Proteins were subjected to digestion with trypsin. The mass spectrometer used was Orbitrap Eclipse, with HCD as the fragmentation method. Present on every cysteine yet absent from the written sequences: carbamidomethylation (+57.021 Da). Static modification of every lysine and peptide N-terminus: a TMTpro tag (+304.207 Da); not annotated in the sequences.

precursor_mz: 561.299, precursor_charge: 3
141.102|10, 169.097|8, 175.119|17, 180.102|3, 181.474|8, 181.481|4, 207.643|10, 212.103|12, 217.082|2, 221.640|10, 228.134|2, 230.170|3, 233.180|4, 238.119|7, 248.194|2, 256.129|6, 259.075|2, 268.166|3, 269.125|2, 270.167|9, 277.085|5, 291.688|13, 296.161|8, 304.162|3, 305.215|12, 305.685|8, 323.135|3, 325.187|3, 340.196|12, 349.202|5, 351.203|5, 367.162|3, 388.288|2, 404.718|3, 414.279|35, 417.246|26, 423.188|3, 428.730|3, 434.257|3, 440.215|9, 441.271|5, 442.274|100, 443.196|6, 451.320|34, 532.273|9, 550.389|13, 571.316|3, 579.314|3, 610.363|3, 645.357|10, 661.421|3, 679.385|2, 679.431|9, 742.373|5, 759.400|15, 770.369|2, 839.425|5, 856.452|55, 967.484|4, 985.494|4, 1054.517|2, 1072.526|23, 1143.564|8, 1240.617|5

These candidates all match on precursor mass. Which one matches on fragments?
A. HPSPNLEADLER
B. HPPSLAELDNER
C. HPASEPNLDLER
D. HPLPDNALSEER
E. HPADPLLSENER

HPASEPNLDLER (C). b and y ions matched to peaks: 9 for A, 7 for B, 18 for C, 7 for D and 10 for E.

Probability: 99%
Matched peaks:
mz,ion
442.274,b1
856.452,y7
414.279,a1
417.246,y3
1072.526,y9
175.119,y1
759.400,y6
305.215,cleaved tag
212.103,PN internal
340.196,b4-H2O^2
141.102,PA-CO internal
221.640,b1^2
645.357,y5
440.215,PNLD internal
532.273,y4
270.167,b2^2
1143.564,y10
305.685,b3^2
169.097,PA internal
238.119,PAS-H2O internal
256.129,PAS internal
1240.617,y11
349.202,b4^2
742.373,y6-NH3
839.425,y7-NH3
985.494,y8
967.484,y8-H2O
325.187,PNL internal
610.363,b3
428.730,y7^2
304.162,y2
404.718,b5-H2O^2
217.082,SE internal
679.385,b4-H2O
228.134,NL internal
1054.517,y9-H2O